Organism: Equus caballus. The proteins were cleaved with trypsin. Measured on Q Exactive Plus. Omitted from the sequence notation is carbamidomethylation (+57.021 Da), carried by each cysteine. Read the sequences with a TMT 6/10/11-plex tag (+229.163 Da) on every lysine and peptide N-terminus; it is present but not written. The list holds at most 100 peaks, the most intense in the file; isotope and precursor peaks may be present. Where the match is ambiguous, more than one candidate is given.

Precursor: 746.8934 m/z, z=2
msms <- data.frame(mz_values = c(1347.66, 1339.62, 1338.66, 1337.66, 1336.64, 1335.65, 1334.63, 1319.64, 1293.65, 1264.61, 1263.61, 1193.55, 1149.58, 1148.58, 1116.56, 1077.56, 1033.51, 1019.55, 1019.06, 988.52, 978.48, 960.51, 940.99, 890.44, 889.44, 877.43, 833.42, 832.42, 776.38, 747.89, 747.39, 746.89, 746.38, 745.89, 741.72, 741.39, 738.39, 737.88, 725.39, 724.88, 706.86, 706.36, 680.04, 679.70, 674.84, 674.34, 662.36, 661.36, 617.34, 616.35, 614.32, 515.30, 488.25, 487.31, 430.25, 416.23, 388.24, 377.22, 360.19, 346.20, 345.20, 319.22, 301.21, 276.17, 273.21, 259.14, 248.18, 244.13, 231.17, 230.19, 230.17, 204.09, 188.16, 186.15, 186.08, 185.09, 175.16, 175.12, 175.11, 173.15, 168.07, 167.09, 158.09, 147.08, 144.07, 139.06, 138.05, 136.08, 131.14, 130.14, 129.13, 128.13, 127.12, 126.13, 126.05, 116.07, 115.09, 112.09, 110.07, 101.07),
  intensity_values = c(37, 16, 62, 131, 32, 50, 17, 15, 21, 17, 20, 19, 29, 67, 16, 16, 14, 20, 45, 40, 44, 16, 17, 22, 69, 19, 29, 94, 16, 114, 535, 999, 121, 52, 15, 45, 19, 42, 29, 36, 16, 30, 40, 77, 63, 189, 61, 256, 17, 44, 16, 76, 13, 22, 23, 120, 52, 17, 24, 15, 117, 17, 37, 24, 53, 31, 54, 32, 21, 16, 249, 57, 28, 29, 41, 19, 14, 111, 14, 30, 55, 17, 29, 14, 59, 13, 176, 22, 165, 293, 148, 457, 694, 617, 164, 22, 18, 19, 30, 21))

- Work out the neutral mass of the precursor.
  The m/z less the proton mass (1.00728), all multiplied by 2, is 1491.772 Da.

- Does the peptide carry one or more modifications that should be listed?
  No modifications to list.

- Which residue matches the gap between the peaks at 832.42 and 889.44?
  A gap of 57.02 fits glycine (G), residue mass 57.02.

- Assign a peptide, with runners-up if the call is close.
  1. DAVTTDGVQTTR (0.99)

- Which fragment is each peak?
  175.12 is y1, 276.17 is y2, 377.22 is y3, 661.36 is y6, 776.38 is y7, 877.43 is y8, 978.48 is y9, 1077.56 is y10, 1148.58 is y11, 345.20 is b1, 416.23 is b2, 515.30 is b3, 616.35 is b4, 832.42 is b6, 889.44 is b7, 988.52 is b8, 1116.56 is b9, 158.09 is y1-NH3, 259.14 is y2-NH3, 360.19 is y3-NH3, 488.25 is y4-NH3, 388.24 is a2, 487.31 is a3, 737.88 is precursor-H2O^2, 746.89 is precursor^2, 101.07 is Imm-Q, 112.09 is Imm-R-NH3, 230.17 is tag ion, 126.13 is reporter ion, 127.12 is reporter ion, 128.13 is reporter ion, 129.13 is reporter ion, 130.14 is reporter ion, 131.14 is reporter ion, 231.17 is tag ion M+1, 346.20 is b1 M+1, 662.36 is y6 M+1, 738.39 is precursor-H2O^2 M+1, 747.39 is precursor^2 M+1, 747.89 is precursor^2 M+2, 833.42 is b6 M+1, 890.44 is b7 M+1, 1149.58 is y11 M+1

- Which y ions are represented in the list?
  y1, y2, y3, y6, y7, y8, y9, y10 and y11.